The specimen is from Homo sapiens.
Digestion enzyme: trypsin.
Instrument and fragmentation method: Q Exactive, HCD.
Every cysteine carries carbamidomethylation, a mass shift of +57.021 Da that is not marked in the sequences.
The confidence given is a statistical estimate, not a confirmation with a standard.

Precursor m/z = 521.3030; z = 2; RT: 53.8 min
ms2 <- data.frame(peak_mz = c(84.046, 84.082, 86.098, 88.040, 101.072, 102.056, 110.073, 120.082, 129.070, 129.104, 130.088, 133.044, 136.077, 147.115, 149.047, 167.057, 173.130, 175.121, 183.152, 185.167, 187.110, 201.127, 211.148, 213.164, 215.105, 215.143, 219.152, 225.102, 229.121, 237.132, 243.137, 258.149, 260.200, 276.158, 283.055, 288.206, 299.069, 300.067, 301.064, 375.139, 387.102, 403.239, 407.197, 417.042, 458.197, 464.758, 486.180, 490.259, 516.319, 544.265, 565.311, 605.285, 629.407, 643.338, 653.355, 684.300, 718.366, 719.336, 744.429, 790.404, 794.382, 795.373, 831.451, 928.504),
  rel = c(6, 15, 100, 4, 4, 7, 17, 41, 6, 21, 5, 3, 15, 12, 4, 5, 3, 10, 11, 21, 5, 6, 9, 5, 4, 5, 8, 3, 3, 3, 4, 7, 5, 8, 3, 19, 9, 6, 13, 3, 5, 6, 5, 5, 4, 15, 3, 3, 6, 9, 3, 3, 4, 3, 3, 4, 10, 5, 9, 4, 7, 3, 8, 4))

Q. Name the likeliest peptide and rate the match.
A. IPLLDVDEK [firm]

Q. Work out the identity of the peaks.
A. Imm-L/I (86.098); y1-H2O+ (129.104); Imm-K-NH3 (84.082); y8++ (464.758); y1+ (147.115); a2+ (183.152); y6+ (718.366); b2+ (211.148); y7+ (831.451); y2+ (276.158); y2-H2O+ (258.149); Imm-E (102.056); Imm-E-H2O (84.046); y1-NH3+ (130.088); Imm-D (88.040); y8+ (928.504); PLLDVD internal (653.355); y5+ (605.285); y4+ (490.259)

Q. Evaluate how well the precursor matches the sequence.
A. Calculated m/z 521.2950 implies an error of +15.4 ppm.

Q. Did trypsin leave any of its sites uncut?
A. No missed cleavages.

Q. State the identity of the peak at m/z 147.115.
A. m/z 147.115 represents y1+, namely the last residue (K), charge 1+.